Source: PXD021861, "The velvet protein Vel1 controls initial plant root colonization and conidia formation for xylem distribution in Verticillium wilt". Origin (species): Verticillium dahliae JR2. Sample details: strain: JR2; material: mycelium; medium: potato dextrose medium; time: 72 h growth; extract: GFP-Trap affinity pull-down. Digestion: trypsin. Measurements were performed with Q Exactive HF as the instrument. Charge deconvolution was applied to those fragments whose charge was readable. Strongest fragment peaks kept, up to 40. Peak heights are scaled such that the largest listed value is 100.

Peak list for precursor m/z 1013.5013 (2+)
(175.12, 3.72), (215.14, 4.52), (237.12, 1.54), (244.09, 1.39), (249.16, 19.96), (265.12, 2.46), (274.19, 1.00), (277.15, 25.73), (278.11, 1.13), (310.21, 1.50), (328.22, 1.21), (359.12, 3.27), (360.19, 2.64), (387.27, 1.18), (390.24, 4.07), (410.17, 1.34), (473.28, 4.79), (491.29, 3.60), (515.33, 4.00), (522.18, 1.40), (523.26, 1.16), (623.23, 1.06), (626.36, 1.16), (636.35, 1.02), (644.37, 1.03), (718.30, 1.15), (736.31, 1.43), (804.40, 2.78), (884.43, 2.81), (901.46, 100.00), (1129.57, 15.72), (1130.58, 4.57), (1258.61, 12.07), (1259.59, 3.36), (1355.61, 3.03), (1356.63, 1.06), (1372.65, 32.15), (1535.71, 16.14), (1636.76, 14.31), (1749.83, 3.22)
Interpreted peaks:
ion	m/z
y1	175.12
y2	274.19
y3	387.27
y4	515.33
y5	644.37
y6	804.40
y7	901.46
y9	1129.57
y10	1258.61
y11	1372.65
y12	1535.71
y13	1636.76
y14	1749.83
b2	277.15
b3	390.24
b4	491.29
y5-H2O	626.36
y7-NH3	884.43
y11-NH3	1355.61
b4-H2O	473.28
b5-H2O	636.35
a2	249.16
int LT	215.14
int TY-CO	237.12
int NE	244.09
int TY	265.12
int YN	278.11
int LLT-H2O	310.21
int LLT	328.22
int NED	359.12
int YNED	522.18
Candidate: YLLTYNEDIPC[+57.0215]EQLVR - high
Mods: carbamidomethylation on C11 | Chemical formula: C90H140N22O29S | Calculated monoisotopic mass: 2024.9877 Da | Mass error: +0.2 ppm | Intensity explained: 94% | Bond coverage: 13 of 15 | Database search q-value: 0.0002 | Source protein: Proteasome subunit alpha type (BJF96_g8002, A0A2J8FMZ3) | Residues: 97-112 | Measured neutral mass: 2024.988 Da | Order not fixed by the main ion series: Y1-L2, D8-I9